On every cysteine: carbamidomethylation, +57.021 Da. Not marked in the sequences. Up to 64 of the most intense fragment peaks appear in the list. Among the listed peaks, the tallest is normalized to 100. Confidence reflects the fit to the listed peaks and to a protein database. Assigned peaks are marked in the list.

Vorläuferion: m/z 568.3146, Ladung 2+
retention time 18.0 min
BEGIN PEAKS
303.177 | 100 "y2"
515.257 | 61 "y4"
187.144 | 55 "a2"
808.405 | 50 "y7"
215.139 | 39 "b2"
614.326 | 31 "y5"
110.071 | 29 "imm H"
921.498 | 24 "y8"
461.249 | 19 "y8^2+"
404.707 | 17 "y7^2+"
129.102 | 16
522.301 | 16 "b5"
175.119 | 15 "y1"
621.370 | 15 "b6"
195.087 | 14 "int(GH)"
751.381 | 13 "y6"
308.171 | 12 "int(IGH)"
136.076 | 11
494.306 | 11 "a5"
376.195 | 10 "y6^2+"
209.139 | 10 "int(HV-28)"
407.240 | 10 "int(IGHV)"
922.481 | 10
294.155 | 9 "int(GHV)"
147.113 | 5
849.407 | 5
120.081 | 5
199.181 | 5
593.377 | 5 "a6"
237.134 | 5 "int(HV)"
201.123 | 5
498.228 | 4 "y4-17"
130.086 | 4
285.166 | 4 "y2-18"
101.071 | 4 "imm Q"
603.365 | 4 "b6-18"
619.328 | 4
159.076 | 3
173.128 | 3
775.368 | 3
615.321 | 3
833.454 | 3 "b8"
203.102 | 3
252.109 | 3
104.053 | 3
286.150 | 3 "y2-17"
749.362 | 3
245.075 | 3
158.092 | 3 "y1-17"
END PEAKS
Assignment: TLIGHVPDQR
Probability correct: 0.99
PTMs: none | Elemental formula: C49H82N16O15 | Calculated monoisotopic mass: 1134.6146 Da | Precursor mass error: +0.1 ppm | Matched intensity: 86% | Backbone bonds with an ion: 7 of 9 | Source protein: Phosphoenolpyruvate carboxykinase [GTP], mitochondrial (PCK2, Q16822) | Species: Homo sapiens

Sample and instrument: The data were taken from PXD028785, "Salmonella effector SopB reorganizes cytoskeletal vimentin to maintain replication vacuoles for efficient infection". Source organism: Homo sapiens. The study asks how the Salmonella Typhimurium effector SopB reorganizes host vimentin around Salmonella-containing vacuoles. Vimentin was immunoprecipitated from mock-treated and Salmonella-infected human epithelial cells, and the co-precipitated host and bacterial proteins were identified by LC-MS/MS. Experimental condition: material: cell lysate; extract: anti-vimentin immunoprecipitation. Digestion of the proteins employed trypsin. The instrument was Q Exactive HF, and the fragmentation method was HCD.